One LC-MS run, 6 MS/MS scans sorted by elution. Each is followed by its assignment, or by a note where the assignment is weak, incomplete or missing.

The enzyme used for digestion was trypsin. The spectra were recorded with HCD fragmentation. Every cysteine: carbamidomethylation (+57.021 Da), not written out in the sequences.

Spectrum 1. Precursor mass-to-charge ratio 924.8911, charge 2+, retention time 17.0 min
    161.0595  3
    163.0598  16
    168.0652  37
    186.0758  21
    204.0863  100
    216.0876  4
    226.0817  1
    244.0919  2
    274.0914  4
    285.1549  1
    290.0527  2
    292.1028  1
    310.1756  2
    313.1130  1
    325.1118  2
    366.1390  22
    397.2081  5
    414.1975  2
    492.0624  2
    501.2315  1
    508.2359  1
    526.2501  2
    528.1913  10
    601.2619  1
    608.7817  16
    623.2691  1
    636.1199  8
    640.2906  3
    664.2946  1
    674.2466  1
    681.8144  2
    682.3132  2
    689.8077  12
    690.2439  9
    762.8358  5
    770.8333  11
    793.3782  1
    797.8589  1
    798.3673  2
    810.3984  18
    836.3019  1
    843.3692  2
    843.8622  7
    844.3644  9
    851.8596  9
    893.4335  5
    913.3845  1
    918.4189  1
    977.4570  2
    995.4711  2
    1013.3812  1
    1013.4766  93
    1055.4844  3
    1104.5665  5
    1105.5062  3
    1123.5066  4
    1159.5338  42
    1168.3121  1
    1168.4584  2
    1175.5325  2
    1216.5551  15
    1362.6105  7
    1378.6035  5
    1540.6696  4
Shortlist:
#1 GINESYK plus an N-glycan near 1038 Da; its composition is open, fairly confident
Ion assignments:
* 310.1756 = y2
* 397.2081 = y3
* 526.2501 = y4
* 640.2906 = y5
* 285.1549 = b3
* 414.1975 = b4
* 501.2315 = b5
* 664.2946 = b6
* 508.2359 = y4-H2O
* 623.2691 = y5-NH3
* 168.0652 = ox HexNAc-2H2O
* 186.0758 = ox HexNAc-H2O
* 204.0863 = ox HexNAc
* 366.1390 = ox HexHexNAc
* 528.1913 = ox Hex2HexNAc
* 608.7817 = Y2^2+
* 681.8144 = Y2+Fuc^2+
* 689.8077 = Y3^2+
* 770.8333 = Y4^2+
* 810.3984 = Y0
* 851.8596 = Y5^2+
* 1013.4766 = Y1
* 1159.5338 = Y1+Fuc
* 1216.5551 = Y2
* 1362.6105 = Y2+Fuc
* 1378.6035 = Y3
* 1540.6696 = Y4
* 226.0817 = int(NE-H2O)
* 244.0919 = int(NE)
* 682.3132 = Y2+Fuc^2+ isotope

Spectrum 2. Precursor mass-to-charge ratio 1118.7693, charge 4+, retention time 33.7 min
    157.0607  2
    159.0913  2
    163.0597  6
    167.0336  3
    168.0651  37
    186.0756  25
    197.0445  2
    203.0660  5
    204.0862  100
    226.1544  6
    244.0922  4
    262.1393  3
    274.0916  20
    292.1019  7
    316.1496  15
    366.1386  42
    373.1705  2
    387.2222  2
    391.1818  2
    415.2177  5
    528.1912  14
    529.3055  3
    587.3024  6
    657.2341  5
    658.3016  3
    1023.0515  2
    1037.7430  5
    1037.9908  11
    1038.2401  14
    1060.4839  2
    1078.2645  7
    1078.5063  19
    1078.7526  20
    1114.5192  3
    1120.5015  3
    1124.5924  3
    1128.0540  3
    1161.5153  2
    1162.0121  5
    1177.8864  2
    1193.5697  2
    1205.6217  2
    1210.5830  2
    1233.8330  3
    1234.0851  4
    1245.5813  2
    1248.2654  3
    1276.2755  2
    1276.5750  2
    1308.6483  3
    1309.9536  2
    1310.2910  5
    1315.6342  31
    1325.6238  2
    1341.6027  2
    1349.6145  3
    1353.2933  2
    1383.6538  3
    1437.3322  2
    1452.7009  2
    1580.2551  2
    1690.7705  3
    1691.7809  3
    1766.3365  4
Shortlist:
#1 SDLVNEEATGQFHVYPELPKPSISSNNSNPVEDK carrying about 730 Da of N-glycan of unsettled composition, fairly confident
Ion assignments:
* 262.1393 = y2
* 391.1818 = y3
* 587.3024 = y5
* 203.0660 = b2
* 316.1496 = b3
* 415.2177 = b4
* 658.3016 = b6
* 1690.7705 = b15
* 1128.0540 = b20^2+
* 373.1705 = y3-H2O
* 387.2222 = a4
* 168.0651 = ox HexNAc-2H2O
* 186.0756 = ox HexNAc-H2O
* 204.0862 = ox HexNAc
* 366.1386 = ox HexHexNAc
* 528.1912 = ox Hex2HexNAc
* 1037.7430 = Y2^4+
* 1315.6342 = Y1^3+
* 1437.3322 = Y3^3+
* 226.1544 = int(PK)
* 244.0922 = int(NE)
* 1037.9908 = Y2^4+ isotope
* 1038.2401 = Y2^4+ 2nd isotope
* 1691.7809 = b15 isotope

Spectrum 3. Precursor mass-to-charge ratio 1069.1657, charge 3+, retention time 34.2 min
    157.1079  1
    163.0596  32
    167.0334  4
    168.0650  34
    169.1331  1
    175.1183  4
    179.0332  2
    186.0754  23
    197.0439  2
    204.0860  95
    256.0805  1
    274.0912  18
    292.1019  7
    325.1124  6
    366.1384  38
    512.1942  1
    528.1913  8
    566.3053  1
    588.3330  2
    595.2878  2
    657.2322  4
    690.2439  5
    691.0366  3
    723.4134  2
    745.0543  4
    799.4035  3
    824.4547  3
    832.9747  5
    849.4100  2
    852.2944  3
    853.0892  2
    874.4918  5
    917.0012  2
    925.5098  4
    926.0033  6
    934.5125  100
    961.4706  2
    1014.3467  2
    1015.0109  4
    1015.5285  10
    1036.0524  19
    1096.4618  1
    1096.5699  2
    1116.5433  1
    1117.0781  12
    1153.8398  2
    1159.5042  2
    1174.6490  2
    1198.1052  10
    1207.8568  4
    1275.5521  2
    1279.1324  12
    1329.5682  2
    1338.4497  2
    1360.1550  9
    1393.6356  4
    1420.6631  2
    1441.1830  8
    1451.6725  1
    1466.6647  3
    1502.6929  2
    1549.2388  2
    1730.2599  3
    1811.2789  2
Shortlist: unknown

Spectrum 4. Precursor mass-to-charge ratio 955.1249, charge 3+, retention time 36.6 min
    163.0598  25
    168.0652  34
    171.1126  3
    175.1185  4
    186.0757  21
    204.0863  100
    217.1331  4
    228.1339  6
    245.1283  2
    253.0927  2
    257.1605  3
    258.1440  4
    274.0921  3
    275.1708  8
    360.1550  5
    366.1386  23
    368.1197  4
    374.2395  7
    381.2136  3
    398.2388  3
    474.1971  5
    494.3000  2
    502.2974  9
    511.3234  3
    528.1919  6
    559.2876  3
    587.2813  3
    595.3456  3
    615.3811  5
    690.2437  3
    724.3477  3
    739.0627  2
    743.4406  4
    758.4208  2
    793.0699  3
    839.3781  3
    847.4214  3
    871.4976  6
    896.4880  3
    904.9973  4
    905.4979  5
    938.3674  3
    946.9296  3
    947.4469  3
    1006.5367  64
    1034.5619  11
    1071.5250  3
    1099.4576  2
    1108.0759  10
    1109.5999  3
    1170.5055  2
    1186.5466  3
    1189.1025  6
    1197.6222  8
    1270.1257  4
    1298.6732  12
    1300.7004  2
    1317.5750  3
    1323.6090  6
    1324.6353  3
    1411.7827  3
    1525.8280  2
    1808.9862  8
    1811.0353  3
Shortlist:
#1 GLLNLTYYQQIQVQK carrying about 1054 Da of N-glycan of unsettled composition, fairly confident
Ion assignments:
* 275.1708 = y2
* 374.2395 = y3
* 502.2974 = y4
* 615.3811 = y5
* 743.4406 = y6
* 871.4976 = y7
* 1034.5619 = y8
* 1197.6222 = y9
* 1298.6732 = y10
* 171.1126 = b2
* 398.2388 = b4
* 511.3234 = b5
* 257.1605 = y2-H2O
* 258.1440 = y2-NH3
* 381.2136 = b4-NH3
* 494.3000 = b5-NH3
* 595.3456 = b6-NH3
* 168.0652 = ox HexNAc-2H2O
* 186.0757 = ox HexNAc-H2O
* 204.0863 = ox HexNAc
* 366.1386 = ox HexHexNAc
* 528.1919 = ox Hex2HexNAc
* 793.0699 = Y3^3+
* 904.9973 = Y0^2+
* 1006.5367 = Y1^2+
* 1108.0759 = Y2^2+
* 1189.1025 = Y3^2+
* 1270.1257 = Y4^2+
* 1808.9862 = Y0
* 228.1339 = int(LN)
* 905.4979 = Y0^2+ isotope

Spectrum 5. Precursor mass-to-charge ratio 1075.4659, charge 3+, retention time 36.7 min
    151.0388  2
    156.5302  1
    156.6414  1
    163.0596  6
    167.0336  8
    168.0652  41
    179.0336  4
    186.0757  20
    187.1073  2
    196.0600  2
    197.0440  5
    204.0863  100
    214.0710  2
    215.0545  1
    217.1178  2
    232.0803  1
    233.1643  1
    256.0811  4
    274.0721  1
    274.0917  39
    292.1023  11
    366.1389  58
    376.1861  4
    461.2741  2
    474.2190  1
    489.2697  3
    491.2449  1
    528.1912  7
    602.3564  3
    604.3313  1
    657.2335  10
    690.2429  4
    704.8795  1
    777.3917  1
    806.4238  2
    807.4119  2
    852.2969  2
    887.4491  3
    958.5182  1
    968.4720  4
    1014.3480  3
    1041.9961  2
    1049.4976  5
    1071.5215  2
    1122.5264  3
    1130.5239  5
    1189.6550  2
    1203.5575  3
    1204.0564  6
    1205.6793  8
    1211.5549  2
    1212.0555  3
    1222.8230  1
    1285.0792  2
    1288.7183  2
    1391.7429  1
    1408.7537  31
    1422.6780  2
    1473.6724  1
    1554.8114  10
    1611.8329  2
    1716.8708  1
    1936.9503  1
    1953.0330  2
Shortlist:
#1 LDFIILN[+2018.7084]ETK, fairly confident
Molecular formula: C133H218N16O74
Precursor mass error: -0.9 ppm
Intensity explained: 79%
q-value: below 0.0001
Ion assignments:
* 491.2449 = y4
* 604.3313 = y5
* 376.1861 = b3
* 489.2697 = b4
* 602.3564 = b5
* 958.5182 = b8
* 474.2190 = y4-NH3
* 461.2741 = a4
* 168.0652 = ox HexNAc-2H2O
* 186.0757 = ox HexNAc-H2O
* 204.0863 = ox HexNAc
* 274.0917 = ox NeuAc-H2O
* 292.1023 = ox NeuAc
* 366.1389 = ox HexHexNAc
* 528.1912 = ox Hex2HexNAc
* 657.2335 = ox HexHexNAcNeuAc
* 704.8795 = Y1^2+
* 806.4238 = Y2^2+
* 887.4491 = Y3^2+
* 968.4720 = Y4^2+
* 1049.4976 = Y5^2+
* 1205.6793 = Y0
* 1408.7537 = Y1
* 1554.8114 = Y1+Fuc
* 1611.8329 = Y2

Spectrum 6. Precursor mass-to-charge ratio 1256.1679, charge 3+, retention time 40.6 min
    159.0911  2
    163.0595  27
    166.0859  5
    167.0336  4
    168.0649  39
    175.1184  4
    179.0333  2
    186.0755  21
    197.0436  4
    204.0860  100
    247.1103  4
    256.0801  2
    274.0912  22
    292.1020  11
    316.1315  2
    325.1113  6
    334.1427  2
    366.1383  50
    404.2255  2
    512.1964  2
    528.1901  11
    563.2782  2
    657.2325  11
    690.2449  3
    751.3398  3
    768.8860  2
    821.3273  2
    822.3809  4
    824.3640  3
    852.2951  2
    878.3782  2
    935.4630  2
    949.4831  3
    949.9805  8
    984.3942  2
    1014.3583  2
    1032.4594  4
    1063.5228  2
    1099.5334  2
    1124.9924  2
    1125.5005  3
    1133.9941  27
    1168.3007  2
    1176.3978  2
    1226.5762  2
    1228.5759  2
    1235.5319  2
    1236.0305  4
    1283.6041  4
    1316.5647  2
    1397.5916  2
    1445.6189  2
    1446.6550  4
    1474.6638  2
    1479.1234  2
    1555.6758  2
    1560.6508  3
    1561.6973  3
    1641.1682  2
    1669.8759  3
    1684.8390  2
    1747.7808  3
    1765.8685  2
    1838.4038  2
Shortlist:
#1 VM[+15.9949]SWWDYGYQIAGMANR carrying about 1703 Da of N-glycan of unsettled composition, fairly confident
Ion assignments:
* 175.1184 = y1
* 247.1103 = b2
* 334.1427 = b3
* 821.3273 = b6
* 984.3942 = b7
* 1445.6189 = b11
* 316.1315 = b3-H2O
* 1555.6758 = b13-H2O
* 168.0649 = ox HexNAc-2H2O
* 186.0755 = ox HexNAc-H2O
* 204.0860 = ox HexNAc
* 366.1383 = ox HexHexNAc
* 528.1901 = ox Hex2HexNAc
* 1032.4594 = Y0^2+
* 1133.9941 = Y1^2+
* 1235.5319 = Y2^2+
* 1316.5647 = Y3^2+
* 1397.5916 = Y4^2+
* 159.0911 = immonium W
* 1236.0305 = Y2^2+ isotope